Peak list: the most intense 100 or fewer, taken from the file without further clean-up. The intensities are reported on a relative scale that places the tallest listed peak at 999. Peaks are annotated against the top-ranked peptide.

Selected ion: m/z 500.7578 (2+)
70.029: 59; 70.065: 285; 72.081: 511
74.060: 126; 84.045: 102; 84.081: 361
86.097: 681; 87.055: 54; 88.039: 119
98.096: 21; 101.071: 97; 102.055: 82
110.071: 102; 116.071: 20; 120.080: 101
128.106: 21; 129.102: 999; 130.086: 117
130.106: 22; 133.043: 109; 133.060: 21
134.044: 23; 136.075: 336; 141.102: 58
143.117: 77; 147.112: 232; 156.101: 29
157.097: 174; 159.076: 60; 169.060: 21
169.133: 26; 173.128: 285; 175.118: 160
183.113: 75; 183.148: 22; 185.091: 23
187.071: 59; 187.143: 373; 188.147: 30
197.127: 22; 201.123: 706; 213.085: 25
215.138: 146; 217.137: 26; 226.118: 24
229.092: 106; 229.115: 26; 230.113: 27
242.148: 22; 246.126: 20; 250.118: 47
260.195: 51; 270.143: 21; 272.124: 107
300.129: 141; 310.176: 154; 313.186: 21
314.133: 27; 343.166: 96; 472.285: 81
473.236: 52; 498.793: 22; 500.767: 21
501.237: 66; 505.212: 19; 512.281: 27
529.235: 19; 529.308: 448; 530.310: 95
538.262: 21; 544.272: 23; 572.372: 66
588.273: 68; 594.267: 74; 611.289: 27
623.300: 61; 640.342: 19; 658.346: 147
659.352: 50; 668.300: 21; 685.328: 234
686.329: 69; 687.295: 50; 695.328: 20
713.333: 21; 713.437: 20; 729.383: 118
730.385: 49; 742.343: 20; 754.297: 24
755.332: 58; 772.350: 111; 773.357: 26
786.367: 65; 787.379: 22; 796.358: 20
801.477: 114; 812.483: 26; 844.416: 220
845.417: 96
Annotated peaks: y_1 +R (175.12), y_4 +PLS (472.29), y_5 +G (529.31), y_6 +E (658.35), y_7 +A (729.38), y_8 +D (844.42), b_2 +GV (157.10), b_3 +D (272.12), b_4 +A (343.17), y_5-17 (512.28), y_6-18 (640.34), a_2 (129.10), imm P (70.07), imm V (72.08), imm E-18 (84.05), imm L/I (86.10), imm D (88.04), imm E (102.06), a_2 isotope (130.11), y_5 isotope (530.31), y_6 isotope (659.35), y_7 isotope (730.39), y_8 isotope (845.42)
Possible identities:
1) GVDAEGPLSR [near certain]
Chemical formula: C41H69N13O16
Error: +2.5 ppm
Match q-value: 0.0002
Protein match: ADAM10 (MEDL_12928, A0A8S3QN57)
Position in protein: 70-79
Organism: Mytilus edulis
Precursor neutral mass: 999.501 Da
Residues the ladder does not order: G1-V2, P7-S9

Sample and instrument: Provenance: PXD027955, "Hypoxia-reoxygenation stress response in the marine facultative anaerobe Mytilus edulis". Species of origin: Mytilus edulis. Sample conditions: material: digestive gland mitochondria; extract: phosphoprotein enrichment; treatment: hypoxia-reoxygenation (10 min anoxia, 15 min reoxygenation). The peptides result from digestion with trypsin. Instrument | Q Exactive.